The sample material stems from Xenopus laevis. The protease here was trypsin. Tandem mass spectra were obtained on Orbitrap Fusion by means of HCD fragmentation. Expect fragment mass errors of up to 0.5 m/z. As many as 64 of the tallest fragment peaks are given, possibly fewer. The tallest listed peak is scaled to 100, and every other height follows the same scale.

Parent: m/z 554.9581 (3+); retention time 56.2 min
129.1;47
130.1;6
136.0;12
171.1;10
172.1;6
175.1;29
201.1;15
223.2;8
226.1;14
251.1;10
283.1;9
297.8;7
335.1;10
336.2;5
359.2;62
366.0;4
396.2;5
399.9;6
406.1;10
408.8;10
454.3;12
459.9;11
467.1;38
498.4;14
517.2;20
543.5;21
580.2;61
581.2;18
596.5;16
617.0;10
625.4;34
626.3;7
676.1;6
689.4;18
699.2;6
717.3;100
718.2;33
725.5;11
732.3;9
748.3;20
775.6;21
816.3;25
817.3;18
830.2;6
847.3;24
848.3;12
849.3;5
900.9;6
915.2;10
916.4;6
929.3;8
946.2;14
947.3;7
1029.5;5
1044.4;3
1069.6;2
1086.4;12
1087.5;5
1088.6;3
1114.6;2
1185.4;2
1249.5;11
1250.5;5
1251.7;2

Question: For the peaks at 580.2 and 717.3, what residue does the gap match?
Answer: That is a gap of 137.1, so it matches histidine (H) (residue mass 137.1).

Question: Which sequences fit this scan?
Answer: LGDKYGNVVHLYER
Probability correct: 0.99

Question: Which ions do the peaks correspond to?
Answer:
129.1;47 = ?
130.1;6 = ?
136.0;12 = imm Y
171.1;10 = b2
172.1;6 = ?
175.1;29 = y1
201.1;15 = ?
223.2;8 = ?
226.1;14 = ?
251.1;10 = ?
283.1;9 = ?
297.8;7 = ?
335.1;10 = ?
336.2;5 = ?
359.2;62 = y5(2+)
366.0;4 = ?
396.2;5 = b4-H2O
399.9;6 = ?
406.1;10 = ?
408.8;10 = y6(2+)
454.3;12 = ?
459.9;11 = y11(3+)
467.1;38 = y3
498.4;14 = y12(3+)
517.2;20 = y13(3+)
543.5;21 = ?
580.2;61 = y4
581.2;18 = y4 13C
596.5;16 = ?
617.0;10 = ?
625.4;34 = y10(2+)
626.3;7 = ?
676.1;6 = ?
689.4;18 = y11(2+)
699.2;6 = y5-H2O
717.3;100 = y5
718.2;33 = y5 13C
725.5;11 = ?
732.3;9 = ?
748.3;20 = b7
775.6;21 = y13(2+)
816.3;25 = y6
817.3;18 = ?
830.2;6 = ?
847.3;24 = b8
848.3;12 = b8 13C
849.3;5 = ?
900.9;6 = ?
915.2;10 = ?
916.4;6 = ?
929.3;8 = ?
946.2;14 = ?
947.3;7 = ?
1029.5;5 = y8
1044.4;3 = ?
1069.6;2 = y9-NH3
1086.4;12 = y9
1087.5;5 = y9 13C
1088.6;3 = ?
1114.6;2 = ?
1185.4;2 = ?
1249.5;11 = y10
1250.5;5 = y10 13C
1251.7;2 = ?